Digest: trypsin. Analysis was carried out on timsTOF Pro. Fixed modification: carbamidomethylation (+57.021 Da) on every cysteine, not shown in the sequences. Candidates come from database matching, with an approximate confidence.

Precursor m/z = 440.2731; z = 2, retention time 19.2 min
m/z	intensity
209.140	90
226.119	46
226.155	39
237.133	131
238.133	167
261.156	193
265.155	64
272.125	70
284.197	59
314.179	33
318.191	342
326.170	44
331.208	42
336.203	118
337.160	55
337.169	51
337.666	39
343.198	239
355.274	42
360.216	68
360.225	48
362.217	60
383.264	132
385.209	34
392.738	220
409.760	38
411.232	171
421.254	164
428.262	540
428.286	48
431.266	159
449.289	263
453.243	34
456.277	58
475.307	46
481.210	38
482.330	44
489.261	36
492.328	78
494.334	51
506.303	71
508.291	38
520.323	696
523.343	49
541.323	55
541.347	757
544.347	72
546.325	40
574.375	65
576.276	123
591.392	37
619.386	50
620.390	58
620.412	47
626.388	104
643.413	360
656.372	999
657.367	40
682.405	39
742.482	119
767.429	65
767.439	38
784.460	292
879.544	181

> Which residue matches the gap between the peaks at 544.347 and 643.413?
Difference 99.066, in line with valine (V) (residue mass 99.068).

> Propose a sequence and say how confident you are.
HVVLAVNK
Est. probability: 0.99
Also possible: none close

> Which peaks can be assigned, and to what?
209.140 = a2, 237.133 = b2, 261.156 = y2, 284.197 = int(VLA), 318.191 = b3-H2O, 336.203 = b3, 343.198 = y3-NH3, 360.225 = y3, 383.264 = int(VVLA), 431.266 = y4, 449.289 = b4, 492.328 = a5, 520.323 = b5, 544.347 = y5, 619.386 = b6, 626.388 = y6-NH3, 643.413 = y6, 742.482 = y7, 879.544 = prec

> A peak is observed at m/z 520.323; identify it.
For m/z 520.323, the assignment is b5: the first 5 residues (HVVLA), charge 1+.

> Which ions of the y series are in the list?
y2, y3, y4, y5, y6 and y7.